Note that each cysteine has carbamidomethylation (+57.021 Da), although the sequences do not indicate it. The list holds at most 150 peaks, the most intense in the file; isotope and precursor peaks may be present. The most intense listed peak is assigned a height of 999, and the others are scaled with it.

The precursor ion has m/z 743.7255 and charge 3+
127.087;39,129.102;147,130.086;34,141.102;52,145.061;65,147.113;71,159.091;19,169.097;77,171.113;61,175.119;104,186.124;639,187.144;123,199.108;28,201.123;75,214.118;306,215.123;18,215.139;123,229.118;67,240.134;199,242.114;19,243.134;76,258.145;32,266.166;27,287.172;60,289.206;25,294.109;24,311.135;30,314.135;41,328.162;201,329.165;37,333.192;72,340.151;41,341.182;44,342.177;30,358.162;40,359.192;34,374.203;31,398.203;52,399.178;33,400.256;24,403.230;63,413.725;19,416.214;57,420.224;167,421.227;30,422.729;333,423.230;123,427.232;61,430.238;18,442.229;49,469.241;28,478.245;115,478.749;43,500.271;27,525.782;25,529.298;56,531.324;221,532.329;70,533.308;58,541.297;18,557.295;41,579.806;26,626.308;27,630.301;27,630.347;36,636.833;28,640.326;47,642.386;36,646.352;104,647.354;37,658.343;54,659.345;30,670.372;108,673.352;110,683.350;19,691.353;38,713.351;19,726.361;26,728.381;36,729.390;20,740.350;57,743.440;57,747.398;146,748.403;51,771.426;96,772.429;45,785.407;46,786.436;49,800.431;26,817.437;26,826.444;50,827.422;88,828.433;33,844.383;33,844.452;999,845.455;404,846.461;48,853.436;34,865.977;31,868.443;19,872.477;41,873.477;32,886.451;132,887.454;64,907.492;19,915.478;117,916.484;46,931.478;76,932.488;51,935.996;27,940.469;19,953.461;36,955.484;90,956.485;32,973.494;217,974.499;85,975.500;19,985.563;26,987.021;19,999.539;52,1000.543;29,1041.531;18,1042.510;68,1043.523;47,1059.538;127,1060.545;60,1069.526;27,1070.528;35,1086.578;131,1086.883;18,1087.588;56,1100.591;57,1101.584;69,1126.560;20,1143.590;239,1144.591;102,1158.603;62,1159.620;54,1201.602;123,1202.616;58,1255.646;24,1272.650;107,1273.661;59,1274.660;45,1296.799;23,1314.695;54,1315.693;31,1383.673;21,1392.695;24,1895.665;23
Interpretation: (carb)-TLTGKEIEIDIEPTDKVER (0.99)
Modifications: carbamylation on the N-terminus | Chemical formula: C95H161N25O36 | Calculated monoisotopic mass: 2228.1536 Da | Precursor error: +0.5 ppm | Matched intensity: 60% | Bonds covered: 16 of 18 | Observed mass: 2228.155 Da | Stretches of unproven order: K5-E6, V17-E18
Interpreted peaks: 145.061 = b1, 171.113 = PT-CO internal, 175.119 = y1, 186.124 = GK internal, 187.144 = LT-CO internal, 199.108 = PT internal, 201.123 = ID-CO internal, 215.139 = LT internal, 229.118 = ID internal, 240.134 = b2-H2O, 243.134 = EI internal, 258.145 = b2, 266.166 = y4^2, 287.172 = TGK internal, 314.135 = PTD internal, 340.151 = EID-H2O internal, 341.182 = b3-H2O, 358.162 = EID internal, 359.192 = b3, 374.203 = y6^2, 398.203 = b4-H2O, 400.256 = LTGK internal, 403.230 = y3, 413.725 = y7-H2O^2, 416.214 = b4, 422.729 = y7^2, 423.230 = y7^2+i, 442.229 = PTDK internal, 478.245 = y8-H2O^2, 478.749 = y8-H2O^2+i, 500.271 = KEIE internal, 531.324 = y4, 532.329 = y4+i, 541.297 = PTDKV internal, 646.352 = y5, 647.354 = y5+i, 673.352 = b6, 747.398 = y6, 748.403 = y6+i, 786.436 = b7, 826.444 = y7-H2O, 827.422 = y7-NH3, 844.452 = y7, 845.455 = y7+i, 846.461 = y7+2i, 915.478 = b8, 916.484 = b8+i, 935.996 = y16^2, 955.484 = y8-H2O, 956.485 = y8-H2O+i, 973.494 = y8, 974.499 = y8+i, 975.500 = y8+2i, 1086.578 = y9, 1087.588 = y9+i, 1126.560 = b10-NH3, 1143.590 = b10, 1144.591 = b10+i, 1201.602 = y10, 1314.695 = y11, 1315.693 = y11+i

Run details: The sample was prepared from Homo sapiens. Experimental condition: clinical group: histologically normal; time: fetal; material: ovary; extract: basic reversed-phase peptide fractionation; method: basic reversed-phase fractionation, LTQ Orbitrap Elite; fraction: 14. Protease: trypsin. Fragmentation mode: HCD.